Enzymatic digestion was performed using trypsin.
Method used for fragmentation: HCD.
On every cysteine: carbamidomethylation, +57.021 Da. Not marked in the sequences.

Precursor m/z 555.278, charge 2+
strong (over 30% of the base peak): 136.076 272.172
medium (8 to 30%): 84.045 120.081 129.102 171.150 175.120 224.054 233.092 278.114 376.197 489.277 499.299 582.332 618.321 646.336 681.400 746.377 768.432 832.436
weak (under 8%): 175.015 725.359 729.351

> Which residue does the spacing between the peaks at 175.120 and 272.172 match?
Observed 97.052, residue mass 97.053, matched to proline (P).

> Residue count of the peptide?
9 residues long.

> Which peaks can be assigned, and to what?
y(1) at 175.120 | y(2) at 272.172 | y(4) at 499.299 | y(5) at 646.336 | y(7) at 832.436 | b(2) at 278.114 | y(7)-CH4SO at 768.432 | imm Q-NH3 at 84.045 | imm Y at 136.076

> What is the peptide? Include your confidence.
YNSVM[Oxidation]QVPR
Match probability: 99%

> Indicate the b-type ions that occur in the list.
b2.

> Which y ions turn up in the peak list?
y1, y2, y4, y5 and y7.